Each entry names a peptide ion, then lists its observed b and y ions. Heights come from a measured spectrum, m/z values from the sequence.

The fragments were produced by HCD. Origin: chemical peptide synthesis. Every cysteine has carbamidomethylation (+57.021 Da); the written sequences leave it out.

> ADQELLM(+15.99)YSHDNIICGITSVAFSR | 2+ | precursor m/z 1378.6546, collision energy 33
(175.119 0.50) = y1|(187.071 0.16) = b2|(262.151 0.20) = y2|(315.130 0.48) = b3|(409.219 0.32) = y3|(444.173 1.00) = b4|(480.257 0.75) = y4|(557.257 0.61) = b5|
(579.325 0.27) = y5|(666.357 0.55) = y6|(670.341 0.39) = b6|(767.405 0.84) = y7|(937.510 0.70) = y9|(1433.600 0.13) = b12

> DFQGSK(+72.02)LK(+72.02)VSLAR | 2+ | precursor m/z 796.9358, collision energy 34
(175.119 0.53) = y1|(246.156 0.16) = y2|(263.103 0.13) = b2|(359.240 0.12) = y3|(391.161 0.05) = b3|(446.272 0.47) = y4|(448.183 0.05) = b4|(535.215 0.05) = b5|
(545.341 0.38) = y5|(745.457 0.51) = y6|(858.541 0.49) = y7|(1058.657 0.29) = y8|(1145.689 0.24) = y9|(1202.710 1.00) = y10|(1330.769 0.10) = y11

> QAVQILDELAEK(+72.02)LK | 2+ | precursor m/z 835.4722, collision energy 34
(147.113 0.25) = y1|(200.103 0.75) = b2|(260.197 0.22) = y2|(299.171 1.00) = b3|(427.230 0.21) = b4|(460.313 0.64) = y3|(540.314 0.11) = b5|(589.356 0.32) = y4|
(660.393 0.40) = y5|(773.477 0.26) = y6|(902.519 0.34) = y7|(1017.546 0.79) = y8|(1130.630 1.00) = y9|(1210.631 0.07) = b11|(1243.714 0.42) = y10|(1371.773 0.20) = y11|
(1470.841 0.13) = y12

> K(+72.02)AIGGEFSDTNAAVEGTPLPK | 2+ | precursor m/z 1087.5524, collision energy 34
(147.113 0.11) = y1|(244.166 1.00) = y2|(272.160 0.50) = b2|(357.250 0.06) = y3|(385.245 0.36) = b3|(454.302 0.38) = y4|(612.372 0.23) = y6|(628.330 0.08) = b6|
(741.414 0.20) = y7|(840.483 0.07) = y8|(911.520 0.15) = y9|(1096.600 0.07) = y11|(1192.548 0.08) = b11|(1197.647 0.13) = y12|(1312.674 0.10) = y13|(1399.706 0.19) = y14|
(1546.775 0.08) = y15|(1789.860 0.07) = y18

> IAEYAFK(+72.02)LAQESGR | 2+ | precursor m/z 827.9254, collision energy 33
(175.119 0.08) = y1|(185.128 0.42) = b2|(232.140 0.07) = y2|(314.171 0.31) = b3|(319.172 0.21) = y3|(448.215 0.19) = y4|(477.234 0.06) = b4|(480.759 0.01) = y8++|
(548.271 0.04) = b5|(554.293 0.03) = y9++|(576.274 0.24) = y5|(647.311 0.70) = y6|(695.340 0.02) = b6|(760.395 0.77) = y7|(895.456 0.04) = b7|(960.511 0.66) = y8|
(1008.540 0.01) = b8|(1107.579 1.00) = y9|(1178.616 0.77) = y10|(1341.680 0.34) = y11|(1470.722 0.15) = y12|(1541.759 0.07) = y13

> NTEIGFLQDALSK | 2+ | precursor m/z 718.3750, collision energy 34
(147.113 0.09) = y1|(216.098 0.91) = b2|(234.145 0.18) = y2|(345.140 0.37) = b3|(347.229 0.10) = y3|(418.266 0.18) = y4|(458.225 0.02) = b4|(515.246 0.02) = b5|
(533.293 0.16) = y5|(661.352 0.22) = y6|(661.354 0.22) = y12++|(774.436 0.29) = y7|(921.504 0.18) = y8|(978.525 1.00) = y9|(1091.609 0.41) = y10|(1220.652 0.19) = y11|
(1321.700 0.01) = y12

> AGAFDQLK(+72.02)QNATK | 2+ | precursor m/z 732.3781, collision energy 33
(129.066 0.26) = b2|(147.113 0.26) = y1|(200.103 0.55) = b3|(248.160 0.28) = y2|(319.198 0.17) = y3|(347.171 0.05) = b4|(381.211 0.02) = y6++|(433.241 0.39) = y4|
(462.198 0.15) = b5|(501.783 0.02) = y8++|(559.296 0.02) = y9++|(561.299 0.46) = y5|(590.257 0.07) = b6|(632.830 0.03) = y10++|(703.341 0.08) = b7|(761.415 1.00) = y6|
(874.499 0.66) = y7|(903.457 0.04) = b8|(1002.558 0.32) = y8|(1117.585 0.85) = y9|(1145.559 0.04) = b10|(1264.653 0.21) = y10